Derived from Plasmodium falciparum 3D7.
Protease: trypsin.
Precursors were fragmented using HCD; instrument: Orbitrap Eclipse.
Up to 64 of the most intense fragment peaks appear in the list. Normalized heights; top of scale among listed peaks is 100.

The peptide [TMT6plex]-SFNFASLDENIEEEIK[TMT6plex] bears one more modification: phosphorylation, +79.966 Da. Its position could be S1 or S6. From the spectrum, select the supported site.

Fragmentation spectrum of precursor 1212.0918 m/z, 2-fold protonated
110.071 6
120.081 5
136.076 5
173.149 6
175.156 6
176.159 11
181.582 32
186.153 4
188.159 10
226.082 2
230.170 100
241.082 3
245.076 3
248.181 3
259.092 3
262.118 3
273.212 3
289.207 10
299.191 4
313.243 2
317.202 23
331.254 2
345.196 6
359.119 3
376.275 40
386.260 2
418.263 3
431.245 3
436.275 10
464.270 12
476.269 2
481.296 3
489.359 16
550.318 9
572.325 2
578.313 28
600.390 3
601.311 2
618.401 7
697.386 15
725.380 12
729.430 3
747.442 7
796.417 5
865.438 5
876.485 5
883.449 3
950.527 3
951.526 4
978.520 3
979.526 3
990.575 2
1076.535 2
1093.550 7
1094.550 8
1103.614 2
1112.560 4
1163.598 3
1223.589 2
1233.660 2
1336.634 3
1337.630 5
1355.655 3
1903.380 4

The fragment evidence, b1 at 317.202, b3 at 578.313 and b4 at 725.380, agrees with S6 but not with S1. Assigned site S6: [TMT6plex]-SFNFAS[Phospho]LDENIEEEIK[TMT6plex].

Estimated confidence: 99%
Assignments: imm F 120.081; tag ion 230.170; int(EE-H2O) 241.082; int(DE) 245.076; int(EE) 259.092; int(FN) 262.118; a1 289.207; b1 317.202; int(DEN) 359.119; y1 376.275; a2 436.275; b2 464.270; y2 489.359; a3 550.318; b3 578.313; y3-H2O 600.390; y3 618.401; a4 697.386; b4 725.380; y4-H2O 729.430; y4 747.442; b5 796.417; b6-H3PO4 865.438; y5 876.485; b7-H3PO4 978.520; b7-H3PO4+i 979.526; b8-H3PO4 1093.550; b8-H3PO4+i 1094.550; y7 1103.614; b10-H3PO4 1336.634; b10-H3PO4+i 1337.630